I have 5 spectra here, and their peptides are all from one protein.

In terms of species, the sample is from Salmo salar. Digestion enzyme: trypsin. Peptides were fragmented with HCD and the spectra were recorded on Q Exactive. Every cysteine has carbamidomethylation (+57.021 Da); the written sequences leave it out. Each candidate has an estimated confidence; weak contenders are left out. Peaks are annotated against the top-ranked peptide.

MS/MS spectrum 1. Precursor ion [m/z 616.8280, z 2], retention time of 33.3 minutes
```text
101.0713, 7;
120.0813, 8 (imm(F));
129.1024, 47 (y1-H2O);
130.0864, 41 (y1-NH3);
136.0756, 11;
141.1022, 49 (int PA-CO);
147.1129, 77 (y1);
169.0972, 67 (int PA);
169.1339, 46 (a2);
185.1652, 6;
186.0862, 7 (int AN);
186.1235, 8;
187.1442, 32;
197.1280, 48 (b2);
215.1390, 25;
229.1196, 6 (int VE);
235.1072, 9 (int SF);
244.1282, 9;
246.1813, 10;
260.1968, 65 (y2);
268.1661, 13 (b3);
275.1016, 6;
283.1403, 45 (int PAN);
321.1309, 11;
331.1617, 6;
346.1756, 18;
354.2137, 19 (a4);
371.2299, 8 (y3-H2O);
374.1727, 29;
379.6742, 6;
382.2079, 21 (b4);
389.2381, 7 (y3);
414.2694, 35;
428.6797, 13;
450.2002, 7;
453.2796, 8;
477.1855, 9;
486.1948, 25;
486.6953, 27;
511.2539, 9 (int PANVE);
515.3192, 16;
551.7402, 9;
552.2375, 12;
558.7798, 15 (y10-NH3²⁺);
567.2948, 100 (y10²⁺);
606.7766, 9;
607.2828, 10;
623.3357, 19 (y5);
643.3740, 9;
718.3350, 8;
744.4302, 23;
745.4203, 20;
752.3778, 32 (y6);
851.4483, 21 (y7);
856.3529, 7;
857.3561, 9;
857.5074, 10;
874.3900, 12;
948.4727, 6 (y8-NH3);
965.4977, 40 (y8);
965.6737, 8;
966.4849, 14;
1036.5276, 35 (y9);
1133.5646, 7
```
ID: VPANVESFEIK, probability 99%

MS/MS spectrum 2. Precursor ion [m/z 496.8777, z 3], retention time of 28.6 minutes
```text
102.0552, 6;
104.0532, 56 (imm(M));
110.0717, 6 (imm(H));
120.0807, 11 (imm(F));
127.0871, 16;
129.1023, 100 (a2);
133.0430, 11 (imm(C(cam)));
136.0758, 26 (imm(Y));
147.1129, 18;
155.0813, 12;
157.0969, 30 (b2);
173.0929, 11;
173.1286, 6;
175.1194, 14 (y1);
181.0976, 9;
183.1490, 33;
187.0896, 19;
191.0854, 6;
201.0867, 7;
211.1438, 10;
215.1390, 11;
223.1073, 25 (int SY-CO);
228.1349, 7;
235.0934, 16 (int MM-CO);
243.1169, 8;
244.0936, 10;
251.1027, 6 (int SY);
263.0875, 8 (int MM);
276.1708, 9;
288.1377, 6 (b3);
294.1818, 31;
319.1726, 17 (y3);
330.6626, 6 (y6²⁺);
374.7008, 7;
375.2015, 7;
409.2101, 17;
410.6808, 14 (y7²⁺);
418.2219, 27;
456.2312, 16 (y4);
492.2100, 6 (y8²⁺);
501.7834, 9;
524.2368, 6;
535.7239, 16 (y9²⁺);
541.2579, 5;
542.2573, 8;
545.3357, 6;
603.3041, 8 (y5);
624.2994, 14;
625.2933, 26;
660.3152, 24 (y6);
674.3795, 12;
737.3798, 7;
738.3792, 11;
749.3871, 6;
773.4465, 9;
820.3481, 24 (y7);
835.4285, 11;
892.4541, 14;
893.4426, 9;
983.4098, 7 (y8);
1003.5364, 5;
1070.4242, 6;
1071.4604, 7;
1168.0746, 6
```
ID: GVMMSYCGFHSGR, probability 99%

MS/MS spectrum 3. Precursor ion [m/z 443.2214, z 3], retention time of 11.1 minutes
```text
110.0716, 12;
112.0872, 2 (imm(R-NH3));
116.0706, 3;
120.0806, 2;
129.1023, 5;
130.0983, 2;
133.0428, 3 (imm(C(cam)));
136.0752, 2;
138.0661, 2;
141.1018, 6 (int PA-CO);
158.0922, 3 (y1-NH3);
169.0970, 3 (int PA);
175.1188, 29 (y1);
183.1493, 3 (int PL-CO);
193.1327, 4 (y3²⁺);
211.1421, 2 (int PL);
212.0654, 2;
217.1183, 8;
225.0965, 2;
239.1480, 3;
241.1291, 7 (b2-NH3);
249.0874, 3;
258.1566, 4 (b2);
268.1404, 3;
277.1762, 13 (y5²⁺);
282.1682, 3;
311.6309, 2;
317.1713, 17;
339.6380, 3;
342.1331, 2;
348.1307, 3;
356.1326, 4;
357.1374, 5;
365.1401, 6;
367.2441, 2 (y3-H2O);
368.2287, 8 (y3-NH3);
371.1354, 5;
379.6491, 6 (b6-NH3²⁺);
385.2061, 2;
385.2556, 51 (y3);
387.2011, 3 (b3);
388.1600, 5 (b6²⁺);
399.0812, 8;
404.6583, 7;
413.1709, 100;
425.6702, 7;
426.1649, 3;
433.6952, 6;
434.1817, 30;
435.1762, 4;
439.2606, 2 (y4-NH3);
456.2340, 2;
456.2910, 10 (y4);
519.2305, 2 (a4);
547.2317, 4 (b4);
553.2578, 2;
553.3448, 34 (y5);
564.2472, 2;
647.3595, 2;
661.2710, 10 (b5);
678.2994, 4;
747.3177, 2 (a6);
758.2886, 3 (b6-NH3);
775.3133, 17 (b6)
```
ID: TRECNNPAPLR, probability 99%

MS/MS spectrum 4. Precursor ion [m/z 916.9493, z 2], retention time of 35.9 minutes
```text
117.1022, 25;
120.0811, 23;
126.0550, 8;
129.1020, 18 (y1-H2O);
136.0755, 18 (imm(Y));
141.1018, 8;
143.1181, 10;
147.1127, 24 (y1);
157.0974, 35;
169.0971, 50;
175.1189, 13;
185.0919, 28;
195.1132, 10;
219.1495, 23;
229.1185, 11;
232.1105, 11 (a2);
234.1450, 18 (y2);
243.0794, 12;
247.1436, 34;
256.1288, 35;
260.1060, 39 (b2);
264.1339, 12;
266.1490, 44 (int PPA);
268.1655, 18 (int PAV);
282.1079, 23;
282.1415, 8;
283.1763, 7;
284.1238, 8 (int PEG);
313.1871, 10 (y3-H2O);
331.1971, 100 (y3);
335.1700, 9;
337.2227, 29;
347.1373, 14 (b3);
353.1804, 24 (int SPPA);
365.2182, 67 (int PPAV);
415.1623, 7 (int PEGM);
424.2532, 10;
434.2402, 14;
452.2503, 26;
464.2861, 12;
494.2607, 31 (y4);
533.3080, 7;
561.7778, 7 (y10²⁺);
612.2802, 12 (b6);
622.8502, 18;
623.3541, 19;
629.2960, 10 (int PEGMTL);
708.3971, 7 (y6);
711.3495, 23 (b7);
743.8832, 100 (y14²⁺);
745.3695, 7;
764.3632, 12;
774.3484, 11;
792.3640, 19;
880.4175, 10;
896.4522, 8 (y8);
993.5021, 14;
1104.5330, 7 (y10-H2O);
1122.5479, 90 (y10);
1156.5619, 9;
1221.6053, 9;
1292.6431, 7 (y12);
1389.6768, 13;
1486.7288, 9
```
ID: VCSPPAVPEGMTLYPSK, probability 99%

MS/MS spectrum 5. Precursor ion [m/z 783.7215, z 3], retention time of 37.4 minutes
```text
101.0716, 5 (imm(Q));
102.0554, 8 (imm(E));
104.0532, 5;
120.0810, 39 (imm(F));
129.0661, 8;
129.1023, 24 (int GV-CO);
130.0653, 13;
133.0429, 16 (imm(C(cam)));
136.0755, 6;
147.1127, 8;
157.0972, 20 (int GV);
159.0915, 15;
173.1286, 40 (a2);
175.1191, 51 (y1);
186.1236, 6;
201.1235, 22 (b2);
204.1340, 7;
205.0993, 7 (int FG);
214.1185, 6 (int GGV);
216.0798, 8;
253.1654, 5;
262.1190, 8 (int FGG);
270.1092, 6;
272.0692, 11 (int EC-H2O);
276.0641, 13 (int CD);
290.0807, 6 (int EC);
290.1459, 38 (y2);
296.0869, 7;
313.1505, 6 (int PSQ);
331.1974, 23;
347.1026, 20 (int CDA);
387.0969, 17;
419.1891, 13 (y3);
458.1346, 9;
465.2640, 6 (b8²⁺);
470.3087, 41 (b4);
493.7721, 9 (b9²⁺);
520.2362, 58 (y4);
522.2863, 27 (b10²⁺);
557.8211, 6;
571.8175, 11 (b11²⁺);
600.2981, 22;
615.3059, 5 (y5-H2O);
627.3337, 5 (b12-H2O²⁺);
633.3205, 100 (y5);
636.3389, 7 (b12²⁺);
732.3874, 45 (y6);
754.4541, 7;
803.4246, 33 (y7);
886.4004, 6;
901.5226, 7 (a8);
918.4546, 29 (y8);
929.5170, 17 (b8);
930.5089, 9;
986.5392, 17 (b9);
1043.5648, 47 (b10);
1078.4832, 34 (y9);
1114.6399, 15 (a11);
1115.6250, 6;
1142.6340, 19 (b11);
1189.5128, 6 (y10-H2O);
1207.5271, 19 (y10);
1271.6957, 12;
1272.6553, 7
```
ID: SLLRPSQFGGVECDAVLTEDR, probability 99%

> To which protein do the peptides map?
Complement component C6 (CO6, C0H9G0).

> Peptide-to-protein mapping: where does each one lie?
SLLRPSQFGGVECDAVLTEDR (106-126), VPANVESFEIK (233-243), TRECNNPAPLR (590-600), VCSPPAVPEGMTLYPSK (707-723), GVMMSYCGFHSGR (815-827).

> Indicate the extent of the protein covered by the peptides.
8%, that is 73 of 940 residues.